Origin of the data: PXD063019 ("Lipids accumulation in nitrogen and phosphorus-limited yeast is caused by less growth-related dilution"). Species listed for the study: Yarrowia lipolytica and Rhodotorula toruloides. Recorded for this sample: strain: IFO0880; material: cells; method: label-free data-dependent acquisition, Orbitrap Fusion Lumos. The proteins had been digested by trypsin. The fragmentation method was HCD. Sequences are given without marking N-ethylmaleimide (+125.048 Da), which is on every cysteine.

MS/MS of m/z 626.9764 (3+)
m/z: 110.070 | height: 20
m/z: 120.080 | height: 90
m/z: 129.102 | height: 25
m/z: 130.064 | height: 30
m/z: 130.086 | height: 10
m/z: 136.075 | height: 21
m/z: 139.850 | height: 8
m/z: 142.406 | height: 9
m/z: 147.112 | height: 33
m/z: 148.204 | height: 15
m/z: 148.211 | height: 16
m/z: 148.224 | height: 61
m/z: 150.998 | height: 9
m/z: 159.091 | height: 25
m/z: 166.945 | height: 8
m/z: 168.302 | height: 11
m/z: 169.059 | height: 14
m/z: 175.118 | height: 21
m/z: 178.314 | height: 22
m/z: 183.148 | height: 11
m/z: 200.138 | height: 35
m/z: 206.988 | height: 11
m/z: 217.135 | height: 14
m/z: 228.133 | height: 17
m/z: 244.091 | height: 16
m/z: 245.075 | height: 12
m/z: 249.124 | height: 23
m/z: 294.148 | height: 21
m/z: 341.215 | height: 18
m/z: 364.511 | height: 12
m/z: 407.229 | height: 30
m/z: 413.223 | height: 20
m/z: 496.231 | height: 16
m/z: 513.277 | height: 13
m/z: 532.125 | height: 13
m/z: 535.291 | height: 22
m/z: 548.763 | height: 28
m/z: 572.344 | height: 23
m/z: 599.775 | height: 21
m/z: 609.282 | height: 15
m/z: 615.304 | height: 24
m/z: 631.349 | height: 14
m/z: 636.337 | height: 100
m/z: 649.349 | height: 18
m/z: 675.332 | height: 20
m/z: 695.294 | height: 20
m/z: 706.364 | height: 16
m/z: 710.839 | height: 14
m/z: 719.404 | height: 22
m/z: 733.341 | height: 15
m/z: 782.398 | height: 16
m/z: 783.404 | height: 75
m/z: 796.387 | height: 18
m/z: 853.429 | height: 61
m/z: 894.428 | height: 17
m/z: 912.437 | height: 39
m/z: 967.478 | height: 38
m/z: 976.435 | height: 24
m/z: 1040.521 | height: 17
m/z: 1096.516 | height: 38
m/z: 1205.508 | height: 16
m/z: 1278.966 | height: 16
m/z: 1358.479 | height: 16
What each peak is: y1 (147.112) | y2 (294.148) | y3 (407.229) | y4 (535.291) | y5 (636.337) | y6 (783.404) | y7 (912.437) | b7 (649.349) | b8 (706.364) | b9 (853.429) | b10 (967.478) | b11 (1096.516) | b11(2+) (548.763) | y1-18 (129.102) | y1-17 (130.086) | y6-64 (719.404) | y7-18 (894.428) | b2-17 (169.059) | internal NE (244.091) | internal FT (249.124) | imm(H) (110.070) | imm(F) (120.080)
Candidate: ANGGHVLGFNEFTQLM[Oxidation]K (high)
Precursor error: -1.1 ppm | Cleavages seen: 10 of 16 | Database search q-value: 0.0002